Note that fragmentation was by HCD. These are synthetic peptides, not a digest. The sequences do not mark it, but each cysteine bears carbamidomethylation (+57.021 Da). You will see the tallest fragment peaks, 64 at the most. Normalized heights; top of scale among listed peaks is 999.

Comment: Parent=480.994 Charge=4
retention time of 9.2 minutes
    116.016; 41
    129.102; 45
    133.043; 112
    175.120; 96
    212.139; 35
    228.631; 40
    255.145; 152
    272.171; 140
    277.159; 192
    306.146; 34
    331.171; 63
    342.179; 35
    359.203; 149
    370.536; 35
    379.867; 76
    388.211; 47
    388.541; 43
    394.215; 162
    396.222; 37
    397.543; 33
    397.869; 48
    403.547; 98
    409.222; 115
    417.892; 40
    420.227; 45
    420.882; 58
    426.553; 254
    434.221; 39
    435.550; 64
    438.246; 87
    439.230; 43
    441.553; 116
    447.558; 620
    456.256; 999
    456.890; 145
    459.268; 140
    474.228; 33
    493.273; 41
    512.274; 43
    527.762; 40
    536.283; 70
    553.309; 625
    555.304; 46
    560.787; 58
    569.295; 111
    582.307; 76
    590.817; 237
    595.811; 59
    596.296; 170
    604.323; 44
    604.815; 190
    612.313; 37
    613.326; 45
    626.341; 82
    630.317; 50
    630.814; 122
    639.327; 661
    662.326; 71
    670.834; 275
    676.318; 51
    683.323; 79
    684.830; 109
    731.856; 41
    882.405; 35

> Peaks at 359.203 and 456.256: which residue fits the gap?
For a gap of 97.053, the match is proline (P), with residue mass 97.053.

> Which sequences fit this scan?
1) SSRKPSSHRNACPPSPR, 0.99

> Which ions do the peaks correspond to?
{"133.043": "imm(C(cam))", "175.120": "y1", "228.631": "y4^2+", "255.145": "y2-17", "272.171": "y2", "277.159": "y5^2+", "331.171": "b3", "342.179": "y3-17", "359.203": "y3", "379.867": "b10^3+", "397.869": "y10^3+", "403.547": "b11^3+", "434.221": "b8^2+", "438.246": "y4-18", "439.230": "y4-17", "456.256": "y4", "456.890": "b12^3+", "459.268": "b4", "512.274": "b9^2+", "527.762": "y9^2+", "536.283": "y5-17", "553.309": "y5", "560.787": "b10-17^2+", "569.295": "b10^2+", "595.811": "b11-18^2+", "596.296": "y10^2+", "604.815": "b11^2+", "630.814": "y11-18^2+", "676.318": "b12-17^2+", "683.323": "y12^2+", "684.830": "b12^2+", "731.856": "y13^2+"}

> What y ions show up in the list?
y1, y2, y3, y4, y5, y9, y10, y12 and y13.